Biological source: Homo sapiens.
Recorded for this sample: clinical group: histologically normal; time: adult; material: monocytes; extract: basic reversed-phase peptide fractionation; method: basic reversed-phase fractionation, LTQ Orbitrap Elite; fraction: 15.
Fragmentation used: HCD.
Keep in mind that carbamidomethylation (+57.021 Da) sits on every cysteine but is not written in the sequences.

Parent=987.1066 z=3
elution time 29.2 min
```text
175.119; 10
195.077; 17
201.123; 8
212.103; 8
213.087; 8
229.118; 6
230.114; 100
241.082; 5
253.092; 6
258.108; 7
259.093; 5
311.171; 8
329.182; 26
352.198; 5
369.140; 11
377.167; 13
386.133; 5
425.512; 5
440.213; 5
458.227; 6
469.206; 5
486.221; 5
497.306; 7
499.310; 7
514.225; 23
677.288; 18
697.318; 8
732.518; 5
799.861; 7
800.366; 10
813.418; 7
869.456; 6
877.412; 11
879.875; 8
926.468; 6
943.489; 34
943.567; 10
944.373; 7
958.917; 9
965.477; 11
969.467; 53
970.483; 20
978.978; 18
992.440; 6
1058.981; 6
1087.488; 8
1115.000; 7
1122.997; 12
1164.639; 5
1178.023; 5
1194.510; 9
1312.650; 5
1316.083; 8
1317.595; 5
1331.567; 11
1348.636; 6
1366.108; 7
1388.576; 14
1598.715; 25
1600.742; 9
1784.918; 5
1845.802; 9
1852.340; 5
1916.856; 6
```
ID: TQVEEQAGTVASCPLGHSDDTVYHDDK
Confidence: almost certain
Mods: only the fixed ones
Molecular formula: C122H187N35O49S
Theoretical neutral mass: 2958.2938 Da
Precursor error: +1.4 ppm
Protein's organism: Homo sapiens
Measured neutral mass: 2958.298 Da
Ion assignments:
```text
175.119; 10 n/a
195.077; 17 n/a
201.123; 8 TV internal
212.103; 8 b2-18
213.087; 8 b2-17
229.118; 6 VE internal
230.114; 100 b2
241.082; 5 EE-18 internal
253.092; 6 HD internal
258.108; 7 EQ internal
259.093; 5 EE internal
311.171; 8 b3-18
329.182; 26 b3
352.198; 5 n/a
369.140; 11 n/a
377.167; 13 y3
386.133; 5 n/a
425.512; 5 n/a
440.213; 5 b4-18
458.227; 6 b4
469.206; 5 n/a
486.221; 5 QVEE internal
497.306; 7 n/a
499.310; 7 n/a
514.225; 23 y4
677.288; 18 y5
697.318; 8 b6-18
732.518; 5 n/a
799.861; 7 y14(2+)
800.366; 10 y14(2+) 13C
813.418; 7 n/a
869.456; 6 n/a
877.412; 11 y7
879.875; 8 y15(2+)
926.468; 6 n/a
943.489; 34 n/a
943.567; 10 n/a
944.373; 7 n/a
958.917; 9 y17(2+)
965.477; 11 n/a
969.467; 53 n/a
970.483; 20 n/a
978.978; 18 n/a
992.440; 6 y8
1058.981; 6 y19(2+)
1087.488; 8 y20(2+)
1115.000; 7 n/a
1122.997; 12 y21(2+)
1164.639; 5 n/a
1178.023; 5 y22-18(2+)
1194.510; 9 y10
1312.650; 5 n/a
1316.083; 8 y24(2+)
1317.595; 5 n/a
1331.567; 11 y11
1348.636; 6 n/a
1366.108; 7 n/a
1388.576; 14 y12
1598.715; 25 y14
1600.742; 9 n/a
1784.918; 5 n/a
1845.802; 9 y16
1852.340; 5 n/a
1916.856; 6 n/a
```